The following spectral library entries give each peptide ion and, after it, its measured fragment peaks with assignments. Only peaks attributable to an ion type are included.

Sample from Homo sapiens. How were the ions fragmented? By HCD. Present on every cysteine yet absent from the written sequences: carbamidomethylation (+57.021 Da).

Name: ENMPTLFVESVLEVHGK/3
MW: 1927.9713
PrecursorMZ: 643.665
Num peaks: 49
102.056 33 a(1)+
104.054 53 imm. M
110.072 21 imm. H
120.081 71 imm. F
129.103 24 y(1)-H2O+
130.087 8 y(1)-NH3+
147.113 15 y(1)+
171.113 29 PT-CO internal
181.098 36 PT-H2O internal
187.145 16 TL-CO internal
195.088 8 HG internal
197.129 7 TL-H2O internal
199.108 33 PT internal
201.124 22 VE-CO internal
204.135 23 y(2)+
215.140 24 TL internal
216.099 15 a(2)+
219.150 18 FV-CO internal
226.083 69 b(2)-H2O+
227.067 11 b(2)-NH3+
229.119 13 VE internal
233.165 10 LF-CO internal
243.135 14 LE internal
244.094 100 b(2)+
247.145 9 FV internal
261.161 13 LF internal
294.182 37 PTL-H2O internal
312.193 31 PTL internal
341.194 66 y(3)+
357.124 11 b(3)-H2O+
362.208 9 TLF internal
375.135 9 b(3)+
440.263 31 y(4)+
459.262 32 PTLF internal
479.264 7 LEVH internal
558.331 17 PTLFV internal
569.306 38 y(5)+
622.342 8 y(11)++
682.390 69 y(6)+
687.377 11 PTLFVE internal
777.933 34 y(14)++
781.459 20 y(7)+
833.385 9 b(7)+
868.492 54 y(8)+
979.525 12 y(9)-H2O+
997.534 73 y(9)+
1096.604 44 y(10)+
1243.672 36 y(11)+
1356.756 12 y(12)+
Probability correct: 99%

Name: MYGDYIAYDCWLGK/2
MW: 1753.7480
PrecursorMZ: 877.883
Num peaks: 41
104.053 26 imm. M
129.102 11 y(1)-H2O+
130.087 4 y(1)-NH3+
133.043 7 imm. C(cam)
136.076 79 imm. Y
147.113 7 y(1)+
159.092 12 imm. W
186.124 8 y(2)-H2O+
193.098 3 YG-CO internal
204.134 27 y(2)+
207.113 3 AY-CO internal
221.092 4 YG internal
235.107 4 AY internal
249.160 8 YI-CO internal
251.103 5 DY-CO internal
267.116 100 a(2)+
276.065 11 DC internal
277.155 6 YI internal
279.098 4 DY internal
295.112 22 b(2)+
317.219 19 y(3)+
319.122 8 CW-CO internal
336.119 53 YGD internal
347.118 9 CW internal
348.191 3 YIA internal
350.135 6 AYD internal
352.133 7 b(3)+
392.183 3 DYI internal
439.129 13 YDC internal
449.202 4 GDYI internal
460.202 6 CWL internal
462.146 9 DCW internal
463.221 3 DYIA internal
467.160 13 b(4)+
503.299 12 y(4)+
510.165 6 AYDC internal
663.330 13 y(5)+
778.356 8 y(6)+
941.420 8 y(7)+
1012.456 15 y(8)+
1125.534 5 y(9)+
Probability correct: 99%